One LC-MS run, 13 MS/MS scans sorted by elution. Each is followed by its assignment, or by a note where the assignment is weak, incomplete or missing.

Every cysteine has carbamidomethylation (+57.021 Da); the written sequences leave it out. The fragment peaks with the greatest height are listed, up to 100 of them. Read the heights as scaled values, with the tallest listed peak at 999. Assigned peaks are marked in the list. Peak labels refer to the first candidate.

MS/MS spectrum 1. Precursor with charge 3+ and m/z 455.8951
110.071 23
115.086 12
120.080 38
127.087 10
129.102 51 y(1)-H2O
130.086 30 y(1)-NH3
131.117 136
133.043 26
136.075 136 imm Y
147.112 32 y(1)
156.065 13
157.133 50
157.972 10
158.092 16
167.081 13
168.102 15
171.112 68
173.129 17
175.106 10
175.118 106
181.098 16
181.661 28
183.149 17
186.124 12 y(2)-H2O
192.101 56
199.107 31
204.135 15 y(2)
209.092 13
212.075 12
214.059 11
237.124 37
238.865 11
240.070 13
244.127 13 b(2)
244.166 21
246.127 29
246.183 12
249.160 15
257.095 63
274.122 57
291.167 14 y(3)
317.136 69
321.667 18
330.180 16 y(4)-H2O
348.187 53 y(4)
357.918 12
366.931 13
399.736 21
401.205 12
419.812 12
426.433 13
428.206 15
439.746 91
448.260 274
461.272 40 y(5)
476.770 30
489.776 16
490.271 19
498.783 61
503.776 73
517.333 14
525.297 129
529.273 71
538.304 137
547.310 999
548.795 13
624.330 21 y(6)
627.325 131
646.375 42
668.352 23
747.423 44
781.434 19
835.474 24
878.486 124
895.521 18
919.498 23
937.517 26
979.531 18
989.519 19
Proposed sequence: DKPDPSTYIGSGK isolated at M+1 [0.90]
Protein: GTPase HflX (hflX, O33230)

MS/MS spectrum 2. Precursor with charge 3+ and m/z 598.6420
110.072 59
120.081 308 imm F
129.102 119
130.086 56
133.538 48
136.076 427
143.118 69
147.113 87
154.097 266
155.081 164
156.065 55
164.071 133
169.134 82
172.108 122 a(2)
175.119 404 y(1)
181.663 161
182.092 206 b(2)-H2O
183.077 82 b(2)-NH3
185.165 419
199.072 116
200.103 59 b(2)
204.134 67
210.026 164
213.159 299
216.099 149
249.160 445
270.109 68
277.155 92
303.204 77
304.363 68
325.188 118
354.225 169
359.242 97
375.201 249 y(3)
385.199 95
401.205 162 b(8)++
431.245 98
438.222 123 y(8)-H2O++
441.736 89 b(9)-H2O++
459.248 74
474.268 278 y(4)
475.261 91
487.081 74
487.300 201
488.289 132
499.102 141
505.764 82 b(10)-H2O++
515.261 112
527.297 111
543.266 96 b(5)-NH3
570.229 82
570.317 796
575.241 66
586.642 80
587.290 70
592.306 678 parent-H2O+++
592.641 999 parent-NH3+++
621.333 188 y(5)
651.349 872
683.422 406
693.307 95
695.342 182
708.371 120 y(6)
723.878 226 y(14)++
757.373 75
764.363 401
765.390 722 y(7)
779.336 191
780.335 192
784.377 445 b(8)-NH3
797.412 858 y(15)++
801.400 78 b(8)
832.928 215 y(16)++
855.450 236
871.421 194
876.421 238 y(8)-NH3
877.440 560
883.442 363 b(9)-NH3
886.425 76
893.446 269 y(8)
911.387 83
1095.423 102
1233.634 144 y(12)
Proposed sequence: QAFGRPSGVQGSFVAER isolated at M+1 [0.99]
Protein: Probable serine protease HtrA1 (htrA1, O06291)

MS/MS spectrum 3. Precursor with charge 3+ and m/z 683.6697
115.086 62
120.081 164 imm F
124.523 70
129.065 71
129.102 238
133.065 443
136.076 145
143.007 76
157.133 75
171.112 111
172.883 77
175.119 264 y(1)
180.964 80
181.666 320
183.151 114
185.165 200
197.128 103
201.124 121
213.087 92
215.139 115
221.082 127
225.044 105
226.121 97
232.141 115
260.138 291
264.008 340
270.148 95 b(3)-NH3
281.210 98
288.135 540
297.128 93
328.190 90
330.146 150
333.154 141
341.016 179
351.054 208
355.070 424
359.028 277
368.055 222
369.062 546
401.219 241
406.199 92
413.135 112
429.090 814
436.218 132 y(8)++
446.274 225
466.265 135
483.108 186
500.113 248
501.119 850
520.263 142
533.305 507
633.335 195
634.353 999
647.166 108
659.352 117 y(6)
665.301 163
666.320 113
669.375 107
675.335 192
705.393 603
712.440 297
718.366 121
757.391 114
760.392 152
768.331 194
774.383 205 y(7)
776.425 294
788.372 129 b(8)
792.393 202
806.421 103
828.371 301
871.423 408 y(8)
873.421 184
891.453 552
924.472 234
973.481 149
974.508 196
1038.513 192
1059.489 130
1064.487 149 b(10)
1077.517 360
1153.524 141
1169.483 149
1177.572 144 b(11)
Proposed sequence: KTGDTVADFELPDQTGTPR isolated at M+1 [0.85]
Protein: Putative peroxiredoxin Rv1608c (bcpB, P9WID9)

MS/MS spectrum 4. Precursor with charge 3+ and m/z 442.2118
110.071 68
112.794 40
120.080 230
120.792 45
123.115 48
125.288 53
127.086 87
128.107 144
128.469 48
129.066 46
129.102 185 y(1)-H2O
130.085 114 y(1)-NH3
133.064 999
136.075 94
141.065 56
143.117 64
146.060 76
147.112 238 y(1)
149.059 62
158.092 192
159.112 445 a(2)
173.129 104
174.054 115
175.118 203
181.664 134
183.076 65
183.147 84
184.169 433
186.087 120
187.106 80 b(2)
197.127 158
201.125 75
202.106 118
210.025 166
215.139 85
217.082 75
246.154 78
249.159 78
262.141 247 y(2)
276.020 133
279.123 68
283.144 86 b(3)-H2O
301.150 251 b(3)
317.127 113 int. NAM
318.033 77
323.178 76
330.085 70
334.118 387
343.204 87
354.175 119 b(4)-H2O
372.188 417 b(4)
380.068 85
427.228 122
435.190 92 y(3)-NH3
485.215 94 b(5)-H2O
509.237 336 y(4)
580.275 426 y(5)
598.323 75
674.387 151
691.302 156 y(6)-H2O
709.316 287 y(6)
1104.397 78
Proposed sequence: SVNAMLEAGW[Trp->Kynurenin]DK [0.90]
Protein: Broad-specificity linear acyl-CoA dehydrogenase FadE5 (fadE5, O53666)

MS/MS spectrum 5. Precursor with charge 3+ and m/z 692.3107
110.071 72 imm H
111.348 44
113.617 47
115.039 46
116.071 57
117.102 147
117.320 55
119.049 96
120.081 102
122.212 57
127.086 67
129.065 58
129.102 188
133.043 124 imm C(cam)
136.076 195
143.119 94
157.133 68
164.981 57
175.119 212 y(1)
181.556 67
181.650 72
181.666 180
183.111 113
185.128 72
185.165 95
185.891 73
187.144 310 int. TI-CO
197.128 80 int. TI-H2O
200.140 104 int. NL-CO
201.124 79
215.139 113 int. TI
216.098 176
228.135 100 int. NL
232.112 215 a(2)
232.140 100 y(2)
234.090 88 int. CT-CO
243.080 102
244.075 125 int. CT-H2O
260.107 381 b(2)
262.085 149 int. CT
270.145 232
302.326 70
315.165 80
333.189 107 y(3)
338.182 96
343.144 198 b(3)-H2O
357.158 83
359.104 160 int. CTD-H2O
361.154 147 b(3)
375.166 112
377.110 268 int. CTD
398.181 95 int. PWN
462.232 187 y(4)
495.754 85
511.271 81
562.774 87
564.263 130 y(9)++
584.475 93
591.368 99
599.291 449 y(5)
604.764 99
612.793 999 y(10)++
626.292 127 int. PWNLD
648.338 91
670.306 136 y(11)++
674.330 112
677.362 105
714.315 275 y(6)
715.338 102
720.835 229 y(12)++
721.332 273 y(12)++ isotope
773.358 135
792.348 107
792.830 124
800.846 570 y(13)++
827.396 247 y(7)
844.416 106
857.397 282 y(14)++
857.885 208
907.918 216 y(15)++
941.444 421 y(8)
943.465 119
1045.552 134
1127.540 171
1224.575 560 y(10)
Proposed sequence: VCTICTDPWNLDHETGR isolated at M+1 [0.99]
Protein: GTP cyclohydrolase 1 type 2 homolog (Rv2230c, P9WFM1)

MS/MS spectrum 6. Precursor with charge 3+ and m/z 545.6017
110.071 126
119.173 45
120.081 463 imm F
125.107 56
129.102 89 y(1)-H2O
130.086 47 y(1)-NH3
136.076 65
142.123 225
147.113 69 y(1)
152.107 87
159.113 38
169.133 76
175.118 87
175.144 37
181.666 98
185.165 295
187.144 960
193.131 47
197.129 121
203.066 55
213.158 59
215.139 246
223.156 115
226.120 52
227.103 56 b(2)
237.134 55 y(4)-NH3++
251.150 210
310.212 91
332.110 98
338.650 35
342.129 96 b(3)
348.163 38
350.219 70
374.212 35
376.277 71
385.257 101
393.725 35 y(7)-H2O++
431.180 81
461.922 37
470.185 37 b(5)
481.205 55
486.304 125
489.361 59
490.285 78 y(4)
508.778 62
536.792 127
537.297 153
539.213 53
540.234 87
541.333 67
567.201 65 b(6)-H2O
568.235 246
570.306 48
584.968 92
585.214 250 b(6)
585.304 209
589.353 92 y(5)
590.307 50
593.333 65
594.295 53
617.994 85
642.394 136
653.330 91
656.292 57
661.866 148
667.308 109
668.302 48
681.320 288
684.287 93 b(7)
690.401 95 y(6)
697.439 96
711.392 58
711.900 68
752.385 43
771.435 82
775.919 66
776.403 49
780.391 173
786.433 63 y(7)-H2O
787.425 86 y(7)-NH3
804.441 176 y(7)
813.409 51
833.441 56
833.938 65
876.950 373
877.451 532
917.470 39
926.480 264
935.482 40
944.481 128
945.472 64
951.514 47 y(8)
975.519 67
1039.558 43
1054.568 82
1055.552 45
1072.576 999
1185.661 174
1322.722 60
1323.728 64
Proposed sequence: PEDAGDVFNTVETIK [0.99]
Protein: Probable fatty oxidation protein FadB (fadB, O53872)

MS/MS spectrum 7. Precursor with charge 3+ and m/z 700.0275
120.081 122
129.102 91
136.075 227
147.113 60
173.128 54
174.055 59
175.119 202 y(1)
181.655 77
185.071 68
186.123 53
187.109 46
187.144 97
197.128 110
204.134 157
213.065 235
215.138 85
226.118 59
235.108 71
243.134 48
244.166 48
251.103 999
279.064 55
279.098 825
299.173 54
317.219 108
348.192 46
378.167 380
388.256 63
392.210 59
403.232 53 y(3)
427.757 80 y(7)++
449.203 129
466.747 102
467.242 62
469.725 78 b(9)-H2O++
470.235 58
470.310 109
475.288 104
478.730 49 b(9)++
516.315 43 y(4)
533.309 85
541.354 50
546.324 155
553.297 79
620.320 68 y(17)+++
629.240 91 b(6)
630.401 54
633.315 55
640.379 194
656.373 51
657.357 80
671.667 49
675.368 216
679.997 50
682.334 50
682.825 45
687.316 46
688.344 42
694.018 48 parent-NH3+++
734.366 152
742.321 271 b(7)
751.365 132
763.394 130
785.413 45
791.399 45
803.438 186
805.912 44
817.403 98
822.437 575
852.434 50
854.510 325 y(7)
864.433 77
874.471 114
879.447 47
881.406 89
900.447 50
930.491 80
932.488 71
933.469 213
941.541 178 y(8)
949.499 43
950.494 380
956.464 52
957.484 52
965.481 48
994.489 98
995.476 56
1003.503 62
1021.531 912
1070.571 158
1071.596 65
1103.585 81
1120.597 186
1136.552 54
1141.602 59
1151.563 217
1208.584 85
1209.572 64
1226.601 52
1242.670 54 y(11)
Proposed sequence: THGM[Oxidation]DAILTAESPQLLIDR isolated at M+1 [0.90]
Protein: Probable endopeptidase Rv2190c (Rv2190c, P9WHU3)

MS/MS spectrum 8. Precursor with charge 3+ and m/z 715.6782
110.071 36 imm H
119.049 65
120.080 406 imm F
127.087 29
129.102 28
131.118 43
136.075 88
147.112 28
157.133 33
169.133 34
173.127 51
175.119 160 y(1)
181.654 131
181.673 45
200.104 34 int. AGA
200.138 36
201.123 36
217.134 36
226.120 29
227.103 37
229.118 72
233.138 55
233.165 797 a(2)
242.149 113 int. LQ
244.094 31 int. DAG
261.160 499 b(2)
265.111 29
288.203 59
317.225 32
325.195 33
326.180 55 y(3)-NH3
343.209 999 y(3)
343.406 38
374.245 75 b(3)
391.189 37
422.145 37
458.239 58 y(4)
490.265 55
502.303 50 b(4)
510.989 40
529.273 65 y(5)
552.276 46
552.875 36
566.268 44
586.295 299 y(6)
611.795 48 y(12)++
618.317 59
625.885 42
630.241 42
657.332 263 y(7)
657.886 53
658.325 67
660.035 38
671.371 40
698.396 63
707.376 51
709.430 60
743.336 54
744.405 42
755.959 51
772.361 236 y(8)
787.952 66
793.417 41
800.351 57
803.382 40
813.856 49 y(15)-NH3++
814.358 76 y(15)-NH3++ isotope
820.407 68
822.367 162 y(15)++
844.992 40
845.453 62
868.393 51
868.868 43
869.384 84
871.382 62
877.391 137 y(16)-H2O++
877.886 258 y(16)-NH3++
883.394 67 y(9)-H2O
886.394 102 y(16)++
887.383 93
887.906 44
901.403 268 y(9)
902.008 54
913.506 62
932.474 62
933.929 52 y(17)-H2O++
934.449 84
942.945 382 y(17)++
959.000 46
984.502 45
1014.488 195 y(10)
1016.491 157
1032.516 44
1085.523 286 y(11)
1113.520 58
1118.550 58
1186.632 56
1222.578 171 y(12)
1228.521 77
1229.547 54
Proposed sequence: LFLQCAW[Trp->Kynurenin]HALEDAGADPAR [0.90]
Protein: Phenolphthiocerol/phthiocerol polyketide synthase subunit E (ppsE, P9WQE1)

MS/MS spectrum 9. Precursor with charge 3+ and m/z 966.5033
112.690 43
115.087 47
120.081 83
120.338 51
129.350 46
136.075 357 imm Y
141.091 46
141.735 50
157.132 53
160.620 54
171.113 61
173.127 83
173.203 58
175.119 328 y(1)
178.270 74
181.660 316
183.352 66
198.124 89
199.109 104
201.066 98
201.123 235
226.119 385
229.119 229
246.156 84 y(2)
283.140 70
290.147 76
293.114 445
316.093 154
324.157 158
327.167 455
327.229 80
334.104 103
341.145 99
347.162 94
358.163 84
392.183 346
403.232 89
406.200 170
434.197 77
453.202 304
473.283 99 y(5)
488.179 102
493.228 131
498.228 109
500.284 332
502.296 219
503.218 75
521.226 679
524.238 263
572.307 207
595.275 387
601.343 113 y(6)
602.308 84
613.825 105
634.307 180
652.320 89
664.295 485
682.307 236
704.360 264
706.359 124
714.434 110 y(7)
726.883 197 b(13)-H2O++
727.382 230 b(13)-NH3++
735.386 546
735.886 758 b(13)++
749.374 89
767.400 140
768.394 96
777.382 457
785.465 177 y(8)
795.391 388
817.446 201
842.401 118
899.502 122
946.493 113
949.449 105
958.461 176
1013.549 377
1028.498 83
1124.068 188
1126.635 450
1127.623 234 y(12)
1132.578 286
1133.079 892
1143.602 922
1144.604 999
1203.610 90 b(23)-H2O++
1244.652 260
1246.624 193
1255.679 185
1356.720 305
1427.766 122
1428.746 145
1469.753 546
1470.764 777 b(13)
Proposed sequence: SNHTYRVIEIVGTSPDGVDAAIQGGLAR isolated at M+1 [0.85]
Protein: Conserved protein (Rv1498A, I6XY36)

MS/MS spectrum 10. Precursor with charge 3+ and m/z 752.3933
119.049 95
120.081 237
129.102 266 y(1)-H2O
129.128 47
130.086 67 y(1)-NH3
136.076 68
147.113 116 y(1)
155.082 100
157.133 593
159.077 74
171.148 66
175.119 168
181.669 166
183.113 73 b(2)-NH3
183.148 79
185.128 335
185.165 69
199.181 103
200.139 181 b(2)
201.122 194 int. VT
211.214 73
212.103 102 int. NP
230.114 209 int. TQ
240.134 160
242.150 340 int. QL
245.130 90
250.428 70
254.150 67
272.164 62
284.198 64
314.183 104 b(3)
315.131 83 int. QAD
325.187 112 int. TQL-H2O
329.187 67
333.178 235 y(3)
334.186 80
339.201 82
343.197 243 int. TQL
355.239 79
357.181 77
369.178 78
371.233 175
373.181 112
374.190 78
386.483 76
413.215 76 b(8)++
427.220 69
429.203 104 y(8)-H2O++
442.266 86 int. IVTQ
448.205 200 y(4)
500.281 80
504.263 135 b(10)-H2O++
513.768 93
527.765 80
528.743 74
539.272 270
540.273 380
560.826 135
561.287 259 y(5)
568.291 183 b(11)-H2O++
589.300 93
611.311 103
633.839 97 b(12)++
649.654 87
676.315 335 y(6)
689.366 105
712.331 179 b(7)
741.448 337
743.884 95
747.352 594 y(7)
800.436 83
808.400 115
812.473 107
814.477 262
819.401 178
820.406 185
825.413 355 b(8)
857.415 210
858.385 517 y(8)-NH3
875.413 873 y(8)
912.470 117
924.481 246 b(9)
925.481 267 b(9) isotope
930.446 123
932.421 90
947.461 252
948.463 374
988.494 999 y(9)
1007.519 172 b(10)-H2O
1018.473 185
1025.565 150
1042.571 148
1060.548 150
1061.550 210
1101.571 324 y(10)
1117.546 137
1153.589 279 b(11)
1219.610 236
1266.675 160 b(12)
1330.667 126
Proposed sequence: AKNPADDIVTQLIQADIDGEK isolated at M+1 [0.99]
Protein: Steroid C26-monooxygenase (cyp125, P9WPP1)

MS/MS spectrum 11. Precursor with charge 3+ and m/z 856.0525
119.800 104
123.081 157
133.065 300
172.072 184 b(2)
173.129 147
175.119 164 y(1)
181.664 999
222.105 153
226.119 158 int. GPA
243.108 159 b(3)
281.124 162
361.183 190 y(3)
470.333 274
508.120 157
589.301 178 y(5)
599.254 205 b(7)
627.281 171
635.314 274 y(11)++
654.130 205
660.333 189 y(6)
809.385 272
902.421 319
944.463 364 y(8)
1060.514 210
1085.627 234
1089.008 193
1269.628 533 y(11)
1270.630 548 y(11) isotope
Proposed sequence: GNAMGPAFWSEM[Oxidation]PEVFHALDADR isolated at M+2 [0.45] or GNAM[Oxidation]GPAFWSEMPEVFHALDADR isolated at M+2 [0.40]
These differ only in where the modification sits.
Protein: Possible enoyl-CoA hydratase EchA21 (Enoyl hydrase) (Unsaturated acyl-CoA hydratase) (Crotonase) (echA21, P75019)

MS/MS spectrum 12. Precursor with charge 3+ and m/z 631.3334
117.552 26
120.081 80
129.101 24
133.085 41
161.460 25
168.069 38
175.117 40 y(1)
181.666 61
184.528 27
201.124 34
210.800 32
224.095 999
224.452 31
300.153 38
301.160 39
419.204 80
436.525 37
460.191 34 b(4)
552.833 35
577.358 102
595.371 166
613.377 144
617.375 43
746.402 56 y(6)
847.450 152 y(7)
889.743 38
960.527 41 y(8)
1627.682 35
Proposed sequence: VCAELSAVTLTEELLSR isolated at M+1 [0.90]
Protein: Uncharacterized protein Rv1278 (Rv1278, P9WM41)

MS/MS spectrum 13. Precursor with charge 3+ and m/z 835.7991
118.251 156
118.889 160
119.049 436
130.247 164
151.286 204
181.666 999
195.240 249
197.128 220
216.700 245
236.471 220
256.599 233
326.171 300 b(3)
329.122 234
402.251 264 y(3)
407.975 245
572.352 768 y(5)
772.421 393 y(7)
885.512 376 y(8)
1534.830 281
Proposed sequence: LDPLPLVISAADWEVLEAGLVQR isolated at M+1 [0.60]

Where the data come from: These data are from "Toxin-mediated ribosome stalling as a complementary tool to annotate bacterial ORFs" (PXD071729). Origin (species): Mycobacterium tuberculosis H37Rv. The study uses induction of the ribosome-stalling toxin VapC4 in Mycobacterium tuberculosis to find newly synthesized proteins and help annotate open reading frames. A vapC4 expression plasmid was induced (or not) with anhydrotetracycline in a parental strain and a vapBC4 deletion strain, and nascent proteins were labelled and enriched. Protease: trypsin. MS used: Orbitrap Eclipse.